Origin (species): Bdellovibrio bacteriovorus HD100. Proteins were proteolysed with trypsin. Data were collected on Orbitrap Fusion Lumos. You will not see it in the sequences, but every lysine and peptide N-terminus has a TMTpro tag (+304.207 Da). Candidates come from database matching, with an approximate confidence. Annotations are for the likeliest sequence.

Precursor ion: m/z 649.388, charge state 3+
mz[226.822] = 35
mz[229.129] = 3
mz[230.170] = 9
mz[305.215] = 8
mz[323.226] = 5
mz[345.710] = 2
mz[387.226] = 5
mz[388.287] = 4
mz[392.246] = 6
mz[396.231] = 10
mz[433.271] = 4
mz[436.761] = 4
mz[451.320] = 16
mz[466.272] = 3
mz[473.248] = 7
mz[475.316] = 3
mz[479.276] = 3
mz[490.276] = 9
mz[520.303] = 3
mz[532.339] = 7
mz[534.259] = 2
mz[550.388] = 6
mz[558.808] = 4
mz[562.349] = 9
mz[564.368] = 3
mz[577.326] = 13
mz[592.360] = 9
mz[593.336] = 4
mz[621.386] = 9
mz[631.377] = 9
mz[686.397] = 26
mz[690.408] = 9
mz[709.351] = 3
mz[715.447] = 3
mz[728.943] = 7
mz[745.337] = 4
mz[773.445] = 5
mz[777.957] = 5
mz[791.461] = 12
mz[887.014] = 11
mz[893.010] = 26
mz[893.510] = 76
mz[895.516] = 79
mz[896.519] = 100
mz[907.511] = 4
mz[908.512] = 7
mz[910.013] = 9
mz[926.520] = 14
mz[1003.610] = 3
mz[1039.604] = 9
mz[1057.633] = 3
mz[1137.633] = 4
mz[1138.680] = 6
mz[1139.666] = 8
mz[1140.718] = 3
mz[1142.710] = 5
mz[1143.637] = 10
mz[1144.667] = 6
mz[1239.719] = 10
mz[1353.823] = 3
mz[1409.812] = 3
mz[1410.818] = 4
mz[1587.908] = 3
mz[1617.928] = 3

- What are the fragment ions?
  490.276: y(4) | 686.397: y(6) | 777.957: y(14)++ | 392.246: b(1) | 520.303: b(2) | 577.326: b(3) | 690.408: b(4) | 791.461: b(5) | 1003.610: b(7) | 728.943: b(11)++ | 229.129: y(2)-NH3 | 473.248: y(4)-NH3 | 926.520: y(8)-NH3 | 1039.604: y(9)-NH3 | 1138.680: y(10)-NH3 | 1239.719: y(11)-NH3 | 1409.812: y(13)-NH3 | 773.445: b(5)-H2O | 305.215: tag ion | 1410.818: y(13)-NH3 M+1

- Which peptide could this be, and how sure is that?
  {"SQGITVITRPVPFAR": "firm, 99%"}

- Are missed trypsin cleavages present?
  Count: 0.